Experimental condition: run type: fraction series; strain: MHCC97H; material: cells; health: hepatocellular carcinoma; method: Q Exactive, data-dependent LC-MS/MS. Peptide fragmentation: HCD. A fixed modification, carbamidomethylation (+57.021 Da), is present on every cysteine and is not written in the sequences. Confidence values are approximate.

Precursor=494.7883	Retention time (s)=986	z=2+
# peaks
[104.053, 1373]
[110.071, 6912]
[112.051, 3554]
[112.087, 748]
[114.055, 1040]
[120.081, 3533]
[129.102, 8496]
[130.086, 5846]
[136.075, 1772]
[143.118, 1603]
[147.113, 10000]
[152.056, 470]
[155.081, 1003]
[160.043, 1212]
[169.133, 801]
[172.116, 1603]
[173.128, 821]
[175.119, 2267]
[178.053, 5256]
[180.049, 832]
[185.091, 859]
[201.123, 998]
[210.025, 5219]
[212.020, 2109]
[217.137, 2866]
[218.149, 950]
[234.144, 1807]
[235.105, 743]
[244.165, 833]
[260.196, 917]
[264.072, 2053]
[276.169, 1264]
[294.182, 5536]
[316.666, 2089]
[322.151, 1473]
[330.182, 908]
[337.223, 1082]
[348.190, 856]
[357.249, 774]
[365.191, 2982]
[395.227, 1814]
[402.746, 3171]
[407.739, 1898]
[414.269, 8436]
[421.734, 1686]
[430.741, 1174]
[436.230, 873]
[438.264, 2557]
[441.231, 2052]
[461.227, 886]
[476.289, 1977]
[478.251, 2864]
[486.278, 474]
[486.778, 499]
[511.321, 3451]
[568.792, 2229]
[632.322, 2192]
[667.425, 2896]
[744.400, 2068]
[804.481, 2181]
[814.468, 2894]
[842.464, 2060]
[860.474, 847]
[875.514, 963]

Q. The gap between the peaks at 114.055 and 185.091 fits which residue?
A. Gap of 71.036 observed, consistent with residue mass 71.037 for alanine (A).

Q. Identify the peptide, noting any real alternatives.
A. (ac)-AAHRPGPLK (prob. 0.99)

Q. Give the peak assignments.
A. y1 = 147.11, y2 = 260.20, y3 = 357.25, y4 = 414.27, y5 = 511.32, y6 = 667.43, y7 = 804.48, y7(2+) = 402.75, y8 = 875.51, y8(2+) = 438.26, b1 = 114.06, b2 = 185.09, b3 = 322.15, b4 = 478.25, b6 = 632.32, b6(2+) = 316.67, b7(2+) = 365.19, b8 = 842.46, b8(2+) = 421.73, y1-H2O = 129.10, y1-NH3 = 130.09, b4-NH3 = 461.23, a8 = 814.47, p-NH3(2+) = 486.28, internal-PG = 155.08, immonium H = 110.07, immonium R-NH3 = 112.09, p-NH3(2+) 13C = 486.78